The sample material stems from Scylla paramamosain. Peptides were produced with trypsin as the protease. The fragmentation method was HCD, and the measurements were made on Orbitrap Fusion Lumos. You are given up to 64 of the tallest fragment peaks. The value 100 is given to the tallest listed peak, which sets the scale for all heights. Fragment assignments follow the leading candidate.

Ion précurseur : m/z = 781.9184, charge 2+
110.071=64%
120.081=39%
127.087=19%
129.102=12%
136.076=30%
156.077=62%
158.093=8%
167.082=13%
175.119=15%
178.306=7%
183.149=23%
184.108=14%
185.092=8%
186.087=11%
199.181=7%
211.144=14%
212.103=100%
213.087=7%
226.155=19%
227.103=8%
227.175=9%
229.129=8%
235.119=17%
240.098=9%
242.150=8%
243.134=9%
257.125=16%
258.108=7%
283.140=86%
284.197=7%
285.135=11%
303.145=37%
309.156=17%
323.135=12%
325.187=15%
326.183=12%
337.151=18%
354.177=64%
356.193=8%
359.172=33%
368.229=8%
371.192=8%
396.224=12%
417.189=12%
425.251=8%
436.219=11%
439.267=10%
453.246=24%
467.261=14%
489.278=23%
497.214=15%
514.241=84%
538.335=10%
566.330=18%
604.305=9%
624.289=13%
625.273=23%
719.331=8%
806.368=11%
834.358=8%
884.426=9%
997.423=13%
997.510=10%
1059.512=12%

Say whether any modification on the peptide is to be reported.
None to report.

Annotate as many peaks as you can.
110.07 [immonium H], 120.08 [immonium F], 156.08 [y1], 183.15 [a2], 211.14 [b2], 242.15 [internal AAV], 257.13 [internal NAA], 283.14 [internal PNA], 284.20 [internal AVL], 285.14 [y2-H2O], 303.15 [y2], 325.19 [b3], 354.18 [internal PNAA], 356.19 [internal NAAV], 359.17 [internal PNF], 368.23 [a4], 371.19 [internal LEQ], 396.22 [b4], 417.19 [y3], 439.27 [a5], 453.25 [internal PNAAV], 467.26 [b5], 497.21 [y4-NH3], 514.24 [y4], 538.34 [a6], 566.33 [b6], 625.27 [y5-NH3], 884.43 [y7], 997.51 [y8]

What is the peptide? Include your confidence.
IPNAAVLLEQPNFH 0.99

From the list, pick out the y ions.
y1, y2, y3, y4, y7 and y8.

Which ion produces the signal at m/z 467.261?
Ion b5 is the peak at m/z 467.261: the first 5 residues (IPNAA), charge 1+.

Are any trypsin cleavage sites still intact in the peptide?
Zero.